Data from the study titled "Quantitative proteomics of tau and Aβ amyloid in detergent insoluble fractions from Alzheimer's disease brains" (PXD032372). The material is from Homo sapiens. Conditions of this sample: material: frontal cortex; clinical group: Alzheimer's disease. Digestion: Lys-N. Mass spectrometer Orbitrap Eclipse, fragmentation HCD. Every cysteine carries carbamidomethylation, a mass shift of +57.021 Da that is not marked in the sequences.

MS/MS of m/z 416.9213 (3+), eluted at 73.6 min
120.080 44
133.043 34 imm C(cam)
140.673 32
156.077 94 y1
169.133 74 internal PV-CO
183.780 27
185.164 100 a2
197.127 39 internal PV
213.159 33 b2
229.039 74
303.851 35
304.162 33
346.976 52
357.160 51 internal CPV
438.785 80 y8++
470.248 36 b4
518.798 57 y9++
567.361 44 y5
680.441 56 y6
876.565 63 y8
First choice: VLCPVIGKLLH, probability 99%
Monoisotopic mass: 1247.7424 Da; Bonds covered: 6 of 10; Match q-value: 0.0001; From protein: Probable bifunctional dTTP/UTP pyrophosphatase/methyltransferase protein (ASMTL, O95671); Location: 2-12; Observed mass: 1247.742 Da